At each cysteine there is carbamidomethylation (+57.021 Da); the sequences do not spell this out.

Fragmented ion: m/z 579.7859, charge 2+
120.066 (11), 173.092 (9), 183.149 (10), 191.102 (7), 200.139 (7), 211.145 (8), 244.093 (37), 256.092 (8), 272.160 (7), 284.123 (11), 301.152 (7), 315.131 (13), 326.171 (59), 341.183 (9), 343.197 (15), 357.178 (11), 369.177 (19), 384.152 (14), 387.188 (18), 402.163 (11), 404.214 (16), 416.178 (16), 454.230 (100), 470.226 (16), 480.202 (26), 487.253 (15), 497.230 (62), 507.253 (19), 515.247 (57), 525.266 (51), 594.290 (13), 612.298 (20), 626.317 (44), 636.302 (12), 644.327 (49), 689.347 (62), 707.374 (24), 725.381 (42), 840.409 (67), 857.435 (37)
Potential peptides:
1. LGTDQPLDQAT, 99%
Mods: none; Chemical formula: C48H79N13O20; Calculated monoisotopic mass: 1157.5564 Da; Mass error: +0.7 ppm; Intensity explained: 76%; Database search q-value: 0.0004; Species: Homo sapiens; Measured neutral mass: 1157.557 Da; Order not shown by the fragments: L1-T3
Interpreted peaks:
120.066 11 y1
173.092 9 y2-H2O
183.149 10 int PL-CO
191.102 7 y2
200.139 7 ?
211.145 8 int PL
244.093 37 int DQ
256.092 8 ?
272.160 7 b3
284.123 11 ?
301.152 7 y3-H2O
315.131 13 int DQA
326.171 59 int PLD
341.183 9 ?
343.197 15 ?
357.178 11 int LDQ
369.177 19 b4-H2O
384.152 14 ?
387.188 18 b4
402.163 11 int GTDQ
404.214 16 ?
416.178 16 y4-H2O
454.230 100 int DQPL
470.226 16 ?
480.202 26 ?
487.253 15 a5
497.230 62 b5-H2O
507.253 19 ?
515.247 57 b5
525.266 51 int PLDQA
594.290 13 b6-H2O
612.298 20 b6
626.317 44 y6-H2O
636.302 12 ?
644.327 49 y6
689.347 62 ?
707.374 24 b7-H2O
725.381 42 b7
840.409 67 b8
857.435 37 ?

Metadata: In terms of species, the sample is from Homo sapiens. Sample conditions: clinical group: ovarian cancer metastasis; extract: ECM enrichment, urea solubilization, trypsin digest. Proteins were subjected to digestion with trypsin. Mass spectrometer used: Q Exactive.